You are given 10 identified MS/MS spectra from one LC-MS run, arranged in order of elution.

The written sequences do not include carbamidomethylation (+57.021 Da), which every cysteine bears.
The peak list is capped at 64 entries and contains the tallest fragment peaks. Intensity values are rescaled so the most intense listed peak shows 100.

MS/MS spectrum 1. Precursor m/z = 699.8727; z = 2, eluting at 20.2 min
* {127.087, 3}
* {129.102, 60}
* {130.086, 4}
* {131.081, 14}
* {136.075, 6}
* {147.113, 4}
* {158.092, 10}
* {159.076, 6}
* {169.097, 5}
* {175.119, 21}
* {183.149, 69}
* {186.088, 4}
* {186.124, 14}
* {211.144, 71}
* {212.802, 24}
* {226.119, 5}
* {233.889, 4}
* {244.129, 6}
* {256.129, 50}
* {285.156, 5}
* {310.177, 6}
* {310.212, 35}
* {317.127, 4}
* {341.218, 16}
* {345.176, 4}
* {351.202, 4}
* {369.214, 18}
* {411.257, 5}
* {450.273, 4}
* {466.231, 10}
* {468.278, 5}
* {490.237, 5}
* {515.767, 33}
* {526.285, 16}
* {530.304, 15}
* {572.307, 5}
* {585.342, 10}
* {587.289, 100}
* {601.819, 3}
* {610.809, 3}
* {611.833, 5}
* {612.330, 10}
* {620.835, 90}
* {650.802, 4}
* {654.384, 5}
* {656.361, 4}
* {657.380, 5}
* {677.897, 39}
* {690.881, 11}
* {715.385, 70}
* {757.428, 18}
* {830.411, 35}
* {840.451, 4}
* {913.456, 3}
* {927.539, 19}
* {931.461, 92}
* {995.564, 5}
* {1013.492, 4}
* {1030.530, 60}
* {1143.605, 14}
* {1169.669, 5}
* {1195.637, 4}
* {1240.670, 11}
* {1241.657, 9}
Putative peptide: SAPIVTDKPSGGGGR (confident, 99%)
PTMs: none | Mass error: +3.3 ppm | Protein's organism: Dreissena polymorpha
Ions assigned: {"587.289": "y_7", "931.461": "y_10", "620.835": "y_13 2+", "211.144": "internal PI", "715.385": "y_8", "183.149": "internal PI-CO", "1030.530": "y_11", "256.129": "b_3", "310.212": "internal PIV", "830.411": "y_9", "515.767": "y_11 2+", "175.119": "y_1", "369.214": "b_4", "341.218": "a_4", "526.285": "internal PIVTD", "1143.605": "y_12", "131.081": "a_2", "1240.670": "y_13", "158.092": "y_1-NH3", "466.231": "y_10 2+", "612.330": "y_13-NH3 2+", "244.129": "internal DK", "159.076": "b_2", "572.307": "y_12 2+", "611.833": "y_13-H2O 2+", "468.278": "b_5", "490.237": "y_6", "411.257": "internal PIVT", "654.384": "internal PIVTDK", "169.097": "internal AP", "656.361": "y_14 2+", "351.202": "b_4-H2O", "345.176": "internal TDK", "450.273": "b_5-H2O", "1013.492": "y_11-NH3", "913.456": "y_10-H2O"}

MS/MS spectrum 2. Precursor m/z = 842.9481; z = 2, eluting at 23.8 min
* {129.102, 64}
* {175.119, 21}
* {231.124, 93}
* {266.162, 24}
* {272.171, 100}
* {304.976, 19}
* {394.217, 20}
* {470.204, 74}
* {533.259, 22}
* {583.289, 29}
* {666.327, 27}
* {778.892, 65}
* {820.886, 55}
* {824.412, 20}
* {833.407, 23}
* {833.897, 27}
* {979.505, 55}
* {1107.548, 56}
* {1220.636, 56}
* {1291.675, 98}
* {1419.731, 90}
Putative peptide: KHQALQAELAGHEPR (confident, 99%)
PTMs: none | Mass error: +0.7 ppm
Ions assigned: {"272.171": "y_2", "1291.675": "y_12", "1419.731": "y_13", "778.892": "y_14 2+", "1220.636": "y_11", "1107.548": "y_10", "979.505": "y_9", "666.327": "y_6", "266.162": "b_2", "175.119": "y_1", "394.217": "b_3"}

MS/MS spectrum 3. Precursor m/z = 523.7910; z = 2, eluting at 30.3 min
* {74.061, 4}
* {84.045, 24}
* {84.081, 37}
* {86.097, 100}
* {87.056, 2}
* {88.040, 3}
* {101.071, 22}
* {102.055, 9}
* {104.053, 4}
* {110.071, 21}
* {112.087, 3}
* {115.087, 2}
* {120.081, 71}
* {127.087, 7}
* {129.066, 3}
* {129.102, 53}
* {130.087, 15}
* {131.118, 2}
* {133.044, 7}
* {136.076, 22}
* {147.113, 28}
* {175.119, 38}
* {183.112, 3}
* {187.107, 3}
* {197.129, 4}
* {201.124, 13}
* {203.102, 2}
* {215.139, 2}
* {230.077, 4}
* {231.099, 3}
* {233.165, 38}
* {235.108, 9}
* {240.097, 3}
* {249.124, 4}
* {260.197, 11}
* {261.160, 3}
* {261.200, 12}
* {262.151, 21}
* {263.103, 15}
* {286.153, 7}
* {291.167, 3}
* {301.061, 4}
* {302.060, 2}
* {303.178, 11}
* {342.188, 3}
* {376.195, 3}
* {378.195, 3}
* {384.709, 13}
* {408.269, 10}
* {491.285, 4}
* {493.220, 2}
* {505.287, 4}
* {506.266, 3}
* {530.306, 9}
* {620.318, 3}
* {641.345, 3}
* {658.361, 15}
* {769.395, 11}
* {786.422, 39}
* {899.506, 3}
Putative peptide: FIQQNIQR (confident, 99%)
PTMs: none | Mass error: +0.5 ppm | Protein's organism: Dreissena polymorpha
Ions assigned: {"86.097": "imm L/I", "120.081": "imm F", "786.422": "y_6", "175.119": "y_1", "233.165": "a_2", "84.045": "imm Q-NH3", "101.071": "imm Q", "658.361": "y_5", "303.178": "y_2", "769.395": "y_6-NH3", "530.306": "y_4", "286.153": "y_2-NH3", "261.160": "b_2", "112.087": "imm R-NH3", "899.506": "y_7", "87.056": "imm N"}

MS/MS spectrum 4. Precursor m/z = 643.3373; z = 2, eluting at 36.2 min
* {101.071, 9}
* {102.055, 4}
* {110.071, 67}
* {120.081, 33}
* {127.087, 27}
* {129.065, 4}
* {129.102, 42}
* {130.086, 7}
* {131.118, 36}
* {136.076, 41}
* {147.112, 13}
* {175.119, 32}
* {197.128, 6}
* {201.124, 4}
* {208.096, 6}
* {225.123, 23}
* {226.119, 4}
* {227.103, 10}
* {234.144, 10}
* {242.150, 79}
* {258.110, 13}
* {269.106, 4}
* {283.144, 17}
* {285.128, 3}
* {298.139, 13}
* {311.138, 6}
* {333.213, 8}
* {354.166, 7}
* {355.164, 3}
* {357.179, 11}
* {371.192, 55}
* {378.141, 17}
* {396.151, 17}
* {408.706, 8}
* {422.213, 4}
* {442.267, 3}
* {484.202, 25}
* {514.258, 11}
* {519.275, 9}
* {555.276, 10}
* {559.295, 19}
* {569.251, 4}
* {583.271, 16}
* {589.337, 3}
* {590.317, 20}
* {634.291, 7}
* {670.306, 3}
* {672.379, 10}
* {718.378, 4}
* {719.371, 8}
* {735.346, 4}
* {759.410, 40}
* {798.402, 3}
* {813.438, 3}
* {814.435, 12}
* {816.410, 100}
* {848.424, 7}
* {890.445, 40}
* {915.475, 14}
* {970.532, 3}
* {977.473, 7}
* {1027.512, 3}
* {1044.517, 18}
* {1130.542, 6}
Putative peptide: LQEVPEAGEVSK (confident, 99%)
PTMs: none | Mass error: +3.0 ppm | Protein's organism: Dreissena polymorpha
Ions assigned: {"816.410": "y_8", "242.150": "b_2", "371.192": "b_3", "129.102": "y_1-H2O", "484.202": "internal PEAGE", "225.123": "b_2-NH3", "590.317": "y_6", "1044.517": "y_10", "583.271": "internal PEAGEV", "915.475": "y_9", "258.110": "internal EAG", "147.112": "y_1", "298.139": "internal PEA", "514.258": "y_10-NH3 2+", "234.144": "y_2", "519.275": "y_5", "101.071": "imm Q", "408.706": "y_8 2+", "333.213": "y_3", "130.086": "y_1-NH3", "354.166": "b_3-NH3", "102.055": "imm E", "798.402": "y_8-H2O"}

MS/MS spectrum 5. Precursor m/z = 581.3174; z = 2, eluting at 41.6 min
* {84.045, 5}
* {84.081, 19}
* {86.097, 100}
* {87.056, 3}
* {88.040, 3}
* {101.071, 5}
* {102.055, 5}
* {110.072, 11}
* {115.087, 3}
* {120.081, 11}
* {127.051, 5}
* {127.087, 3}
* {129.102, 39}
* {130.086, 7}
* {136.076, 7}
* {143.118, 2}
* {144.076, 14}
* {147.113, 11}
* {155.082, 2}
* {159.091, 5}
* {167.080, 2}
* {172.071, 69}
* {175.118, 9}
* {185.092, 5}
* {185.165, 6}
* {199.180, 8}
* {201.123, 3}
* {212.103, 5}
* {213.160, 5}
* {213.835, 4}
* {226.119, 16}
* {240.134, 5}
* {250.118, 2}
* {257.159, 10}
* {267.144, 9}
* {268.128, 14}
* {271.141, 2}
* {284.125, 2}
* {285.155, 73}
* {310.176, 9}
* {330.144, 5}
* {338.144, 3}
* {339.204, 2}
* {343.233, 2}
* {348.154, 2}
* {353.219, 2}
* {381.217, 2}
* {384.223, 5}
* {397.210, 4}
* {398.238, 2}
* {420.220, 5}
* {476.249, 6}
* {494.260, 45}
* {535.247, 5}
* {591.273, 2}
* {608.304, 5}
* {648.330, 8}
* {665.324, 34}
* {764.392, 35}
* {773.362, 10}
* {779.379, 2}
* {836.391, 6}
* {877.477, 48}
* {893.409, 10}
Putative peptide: NGIIVGNPSYK (confident, 99%)
PTMs: none | Mass error: +1.1 ppm
Ions assigned: {"86.097": "imm L/I", "285.155": "b_3", "172.071": "b_2", "877.477": "y_8", "494.260": "y_4", "129.102": "y_1-H2O", "764.392": "y_7", "665.324": "y_6", "84.081": "imm K-NH3", "268.128": "b_3-NH3", "144.076": "a_2", "147.113": "y_1", "257.159": "a_3", "310.176": "y_2", "267.144": "b_3-H2O", "136.076": "imm Y", "130.086": "y_1-NH3", "185.165": "internal IV-CO", "476.249": "y_4-H2O", "185.092": "internal PS", "330.144": "internal PSY-H2O", "384.223": "internal IVGN", "212.103": "internal NP", "608.304": "y_5", "213.160": "internal IV", "397.210": "y_3", "87.056": "a_1", "348.154": "internal PSY", "381.217": "b_4-NH3", "591.273": "y_5-NH3", "271.141": "internal VGN", "167.080": "internal PS-H2O", "398.238": "b_4"}

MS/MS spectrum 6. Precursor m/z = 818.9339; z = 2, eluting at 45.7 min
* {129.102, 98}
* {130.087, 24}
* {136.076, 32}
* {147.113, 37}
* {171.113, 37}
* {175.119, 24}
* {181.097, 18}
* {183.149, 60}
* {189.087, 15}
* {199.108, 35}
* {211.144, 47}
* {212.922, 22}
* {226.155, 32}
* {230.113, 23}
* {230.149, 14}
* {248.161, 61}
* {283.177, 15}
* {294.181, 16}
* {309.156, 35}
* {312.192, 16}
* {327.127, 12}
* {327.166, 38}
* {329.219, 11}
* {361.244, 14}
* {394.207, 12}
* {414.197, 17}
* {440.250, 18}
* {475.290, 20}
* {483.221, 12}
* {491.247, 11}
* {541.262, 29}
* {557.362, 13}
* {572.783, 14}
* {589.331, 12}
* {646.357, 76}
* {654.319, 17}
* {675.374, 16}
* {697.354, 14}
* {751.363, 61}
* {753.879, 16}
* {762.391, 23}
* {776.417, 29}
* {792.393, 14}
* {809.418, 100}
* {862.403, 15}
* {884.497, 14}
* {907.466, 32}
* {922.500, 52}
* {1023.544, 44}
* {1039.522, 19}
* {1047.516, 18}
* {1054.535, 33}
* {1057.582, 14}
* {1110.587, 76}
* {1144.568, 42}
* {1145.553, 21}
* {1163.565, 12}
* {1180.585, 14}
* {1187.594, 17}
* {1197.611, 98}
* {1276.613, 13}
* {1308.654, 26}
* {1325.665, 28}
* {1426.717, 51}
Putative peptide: LPTQSSTLYGNNITK (confident, 99%)
PTMs: none | Mass error: +3.9 ppm | Protein's organism: Dreissena polymorpha
Ions assigned: {"809.418": "y_7", "129.102": "y_1-H2O", "1197.611": "y_11", "646.357": "y_6", "1110.587": "y_10", "248.161": "y_2", "183.149": "a_2", "922.500": "y_8", "1426.717": "y_13", "211.144": "b_2", "1023.544": "y_9", "1144.568": "b_11-H2O", "327.166": "internal PTQ", "171.113": "internal PT-CO", "147.113": "y_1", "199.108": "internal PT", "309.156": "internal PTQ-H2O", "136.076": "imm Y", "1325.665": "y_12", "1308.654": "y_12-NH3", "130.087": "y_1-NH3", "230.113": "internal TQ", "762.391": "y_14 2+", "1145.553": "b_11-NH3", "475.290": "y_4", "440.250": "b_4", "181.097": "internal PT-H2O", "414.197": "internal PTQS", "753.879": "y_14-NH3 2+", "294.181": "b_3-H2O", "312.192": "b_3", "189.087": "internal ST", "1180.585": "y_11-NH3", "361.244": "y_3", "697.354": "b_7-H2O", "792.393": "y_7-NH3", "230.149": "y_2-H2O", "1276.613": "b_12", "589.331": "y_5"}

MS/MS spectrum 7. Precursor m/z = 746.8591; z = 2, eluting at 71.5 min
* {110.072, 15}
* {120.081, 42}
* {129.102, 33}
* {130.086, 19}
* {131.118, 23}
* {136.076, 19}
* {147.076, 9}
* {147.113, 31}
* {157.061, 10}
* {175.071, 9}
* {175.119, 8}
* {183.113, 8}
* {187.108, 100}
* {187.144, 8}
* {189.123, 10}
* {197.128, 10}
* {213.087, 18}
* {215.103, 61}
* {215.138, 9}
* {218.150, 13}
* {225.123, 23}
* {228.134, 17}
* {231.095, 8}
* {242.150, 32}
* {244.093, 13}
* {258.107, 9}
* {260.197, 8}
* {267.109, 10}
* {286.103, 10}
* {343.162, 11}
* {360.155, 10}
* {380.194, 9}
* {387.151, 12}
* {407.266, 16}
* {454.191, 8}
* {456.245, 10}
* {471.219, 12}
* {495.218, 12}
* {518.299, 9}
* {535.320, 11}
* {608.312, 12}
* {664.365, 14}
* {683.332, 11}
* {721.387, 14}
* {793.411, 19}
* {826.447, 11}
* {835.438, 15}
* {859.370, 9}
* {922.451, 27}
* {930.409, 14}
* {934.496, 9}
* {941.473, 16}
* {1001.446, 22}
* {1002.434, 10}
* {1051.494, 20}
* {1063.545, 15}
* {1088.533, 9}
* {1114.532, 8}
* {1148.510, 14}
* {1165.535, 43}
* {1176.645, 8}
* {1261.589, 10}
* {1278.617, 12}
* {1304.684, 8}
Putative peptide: DVINEEEEQFLK (confident, 99%)
PTMs: none | Mass error: -3.8 ppm | Protein's organism: Dreissena polymorpha
Ions assigned: {"187.108": "a_2", "215.103": "b_2", "1165.535": "y_9", "120.081": "imm F", "129.102": "y_1-H2O", "147.113": "y_1", "922.451": "y_7", "1051.494": "y_8", "793.411": "y_6", "130.086": "y_1-NH3", "228.134": "internal IN", "407.266": "y_3", "664.365": "y_5", "1148.510": "y_9-NH3", "244.093": "internal NE", "387.151": "internal EEQ", "1278.617": "y_10", "535.320": "y_4", "1261.589": "y_10-NH3", "456.245": "internal VINE", "518.299": "y_4-NH3", "258.107": "internal EQ", "260.197": "y_2"}

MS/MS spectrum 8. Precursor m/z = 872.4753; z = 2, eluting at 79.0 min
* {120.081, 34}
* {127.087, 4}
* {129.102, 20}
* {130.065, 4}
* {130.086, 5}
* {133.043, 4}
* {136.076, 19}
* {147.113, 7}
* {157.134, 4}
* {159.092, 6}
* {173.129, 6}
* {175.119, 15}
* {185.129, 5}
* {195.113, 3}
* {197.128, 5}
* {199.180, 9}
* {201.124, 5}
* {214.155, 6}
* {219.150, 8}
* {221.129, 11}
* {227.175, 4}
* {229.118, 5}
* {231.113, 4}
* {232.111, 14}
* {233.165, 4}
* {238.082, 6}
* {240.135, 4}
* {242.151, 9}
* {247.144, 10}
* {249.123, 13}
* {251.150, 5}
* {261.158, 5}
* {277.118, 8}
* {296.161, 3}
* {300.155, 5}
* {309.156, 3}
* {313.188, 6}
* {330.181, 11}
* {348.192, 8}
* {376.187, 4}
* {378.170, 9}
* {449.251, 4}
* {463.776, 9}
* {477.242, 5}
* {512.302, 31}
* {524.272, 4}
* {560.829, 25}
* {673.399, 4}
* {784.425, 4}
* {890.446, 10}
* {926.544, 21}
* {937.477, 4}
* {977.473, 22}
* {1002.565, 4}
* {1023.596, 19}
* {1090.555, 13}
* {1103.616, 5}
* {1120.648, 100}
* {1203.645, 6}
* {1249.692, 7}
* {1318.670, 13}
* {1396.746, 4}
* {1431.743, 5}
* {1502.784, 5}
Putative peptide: VFTFEPPPGVSANLLR (confident, 99%)
PTMs: none | Mass error: +0.3 ppm | Protein's organism: Dreissena polymorpha
Ions assigned: {"1120.648": "y_11", "120.081": "imm F", "512.302": "y_10 2+", "560.829": "y_11 2+", "926.544": "y_9", "1023.596": "y_10", "175.119": "y_1", "249.123": "internal FT", "330.181": "b_3-H2O", "221.129": "internal FT-CO", "247.144": "b_2", "463.776": "y_9 2+", "199.180": "internal LL-CO", "219.150": "a_2", "348.192": "b_3", "277.118": "internal FE", "1249.692": "y_12", "1103.616": "y_11-NH3", "673.399": "y_6", "231.113": "internal FT-H2O", "227.175": "internal LL", "195.113": "internal PP"}

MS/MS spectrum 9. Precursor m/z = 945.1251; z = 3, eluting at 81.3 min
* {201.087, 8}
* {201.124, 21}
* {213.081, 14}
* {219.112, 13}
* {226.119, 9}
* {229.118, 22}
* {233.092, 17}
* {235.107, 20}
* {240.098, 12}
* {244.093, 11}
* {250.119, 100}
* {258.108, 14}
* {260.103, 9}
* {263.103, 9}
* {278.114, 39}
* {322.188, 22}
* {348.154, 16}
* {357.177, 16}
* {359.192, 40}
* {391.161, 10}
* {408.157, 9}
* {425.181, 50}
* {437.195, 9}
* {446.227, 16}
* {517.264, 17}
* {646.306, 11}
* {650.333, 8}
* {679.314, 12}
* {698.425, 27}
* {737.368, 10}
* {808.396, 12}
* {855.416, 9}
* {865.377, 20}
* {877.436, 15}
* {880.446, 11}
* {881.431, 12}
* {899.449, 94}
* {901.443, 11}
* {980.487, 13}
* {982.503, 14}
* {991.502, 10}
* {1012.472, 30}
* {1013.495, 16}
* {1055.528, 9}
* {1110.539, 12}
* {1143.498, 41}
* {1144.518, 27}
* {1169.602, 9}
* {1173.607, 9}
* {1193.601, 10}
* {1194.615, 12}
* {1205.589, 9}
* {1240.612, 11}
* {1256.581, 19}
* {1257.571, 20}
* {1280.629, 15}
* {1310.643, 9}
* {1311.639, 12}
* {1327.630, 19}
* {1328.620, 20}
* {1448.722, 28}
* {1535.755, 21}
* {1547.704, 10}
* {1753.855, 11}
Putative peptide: NYFAEVEQVAFSPAHMIPGVEASPDK (fairly confident, 90%)
PTMs: none | Mass error: +3.7 ppm | Protein's organism: Dreissena polymorpha
Ions assigned: {"250.119": "a_2", "899.449": "y_9", "425.181": "b_3", "359.192": "y_3", "278.114": "b_2", "1448.722": "y_14", "229.118": "internal EV", "201.124": "internal EV-CO", "1535.755": "y_15", "235.107": "internal FS", "517.264": "y_5", "348.154": "internal FAE", "357.177": "internal VEQ", "446.227": "y_4", "877.436": "y_17 2+", "1280.629": "y_12", "258.108": "internal EQ", "219.112": "internal FA", "240.098": "internal EQ-H2O", "881.431": "y_9-H2O", "1753.855": "y_17", "646.306": "y_6", "1055.528": "y_20 2+", "260.103": "b_2-H2O", "437.195": "internal PAHM", "408.157": "b_3-NH3", "201.087": "internal AE"}

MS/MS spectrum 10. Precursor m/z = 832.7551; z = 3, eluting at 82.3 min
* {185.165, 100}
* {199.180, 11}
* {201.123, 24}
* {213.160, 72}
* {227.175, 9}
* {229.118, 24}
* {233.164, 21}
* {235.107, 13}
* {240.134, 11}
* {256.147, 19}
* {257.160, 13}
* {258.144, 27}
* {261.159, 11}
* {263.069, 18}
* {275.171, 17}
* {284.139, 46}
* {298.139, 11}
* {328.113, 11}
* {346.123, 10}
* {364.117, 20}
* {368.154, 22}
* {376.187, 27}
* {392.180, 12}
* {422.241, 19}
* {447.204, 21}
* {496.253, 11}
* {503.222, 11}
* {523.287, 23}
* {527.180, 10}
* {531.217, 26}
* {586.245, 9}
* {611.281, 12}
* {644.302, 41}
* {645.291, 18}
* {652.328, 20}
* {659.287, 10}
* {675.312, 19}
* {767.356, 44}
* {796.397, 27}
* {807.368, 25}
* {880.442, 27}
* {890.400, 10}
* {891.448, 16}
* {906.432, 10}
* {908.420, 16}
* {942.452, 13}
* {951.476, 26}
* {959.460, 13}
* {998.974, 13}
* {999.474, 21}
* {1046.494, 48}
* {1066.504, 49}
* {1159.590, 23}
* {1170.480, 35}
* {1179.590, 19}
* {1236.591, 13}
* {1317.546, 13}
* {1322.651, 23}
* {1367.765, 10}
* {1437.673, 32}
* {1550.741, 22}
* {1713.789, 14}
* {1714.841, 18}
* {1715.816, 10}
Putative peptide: VLLSSPWYLDYISYGKDWYK (confident, 99%)
PTMs: none | Mass error: +0.9 ppm | Protein's organism: Dreissena polymorpha
Ions assigned: {"185.165": "a_2", "213.160": "b_2", "1046.494": "y_8", "767.356": "y_12-NH3 2+", "1437.673": "y_11", "796.397": "y_6", "1322.651": "y_10", "1159.590": "y_9", "1550.741": "y_12", "999.474": "y_15 2+ isotope", "447.204": "internal PWY", "675.312": "internal PWYLD", "1713.789": "y_13", "998.974": "y_15 2+", "959.460": "y_7", "392.180": "internal YLD", "611.281": "y_4", "496.253": "y_3"}

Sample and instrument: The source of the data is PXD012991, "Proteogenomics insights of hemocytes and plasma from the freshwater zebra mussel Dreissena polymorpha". The specimen is from Dreissena polymorpha. Proteolysis was carried out with trypsin. For these measurements the instrument was Q Exactive.